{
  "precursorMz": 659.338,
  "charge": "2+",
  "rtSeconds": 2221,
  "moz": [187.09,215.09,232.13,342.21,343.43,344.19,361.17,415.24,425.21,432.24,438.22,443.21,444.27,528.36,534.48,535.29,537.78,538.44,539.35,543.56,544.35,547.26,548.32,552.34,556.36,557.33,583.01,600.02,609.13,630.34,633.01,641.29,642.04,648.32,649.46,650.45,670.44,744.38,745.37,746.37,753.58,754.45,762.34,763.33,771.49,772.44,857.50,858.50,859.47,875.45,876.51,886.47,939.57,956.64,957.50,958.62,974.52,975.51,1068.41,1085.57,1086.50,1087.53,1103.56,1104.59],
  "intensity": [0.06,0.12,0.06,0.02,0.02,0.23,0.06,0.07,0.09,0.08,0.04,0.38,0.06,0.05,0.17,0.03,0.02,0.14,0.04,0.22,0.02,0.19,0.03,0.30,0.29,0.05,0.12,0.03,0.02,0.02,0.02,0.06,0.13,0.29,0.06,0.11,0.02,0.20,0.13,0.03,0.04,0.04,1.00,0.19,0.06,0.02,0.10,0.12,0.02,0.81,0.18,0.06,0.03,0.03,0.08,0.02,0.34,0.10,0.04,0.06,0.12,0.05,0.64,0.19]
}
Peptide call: TIEVINTDAEGR - medium, 75%
Ion assignments: 187.09 is a2, 215.09 is b2 or y2-NH3, 232.13 is y2, 344.19 is b3, 361.17 is y3, 425.21 is b4-H2O, 432.24 is y4, 438.22 is y8++, 443.21 is b4, 444.27 is b4 iso1, 528.36 is a5, 538.44 is b5-H2O, 547.26 is y5, 548.32 is y5 iso1, 552.34 is y10++, 556.36 is b5, 557.33 is b5 iso1, 630.34 is y6-H2O, 648.32 is y6, 649.46 is y6 iso1, 650.45 is precursor-H2O++, 670.44 is b6, 744.38 is y7-H2O, 762.34 is y7, 763.33 is y7 iso1, 771.49 is b7, 772.44 is b7 iso1, 857.50 is y8-H2O, 858.50 is a8 or y8-NH3, 875.45 is y8, 876.51 is y8 iso1, 886.47 is b8, 939.57 is b9-H2O, 956.64 is y9-H2O, 974.52 is y9, 975.51 is y9 iso1, 1085.57 is y10-H2O, 1086.50 is b10, 1087.53 is b10 iso1, 1103.56 is y10, 1104.59 is y10 iso1

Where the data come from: Source species: Granulicella sp. The sample: strain: WH15; genome: CP042596; material: cells (cytosolic protein extract); time: day 4 of growth; medium: PSYL5 medium. Digestion was done with trypsin. Measured on LTQ Orbitrap Velos (CID). Fragment masses are of low resolution, good to about 0.5 m/z.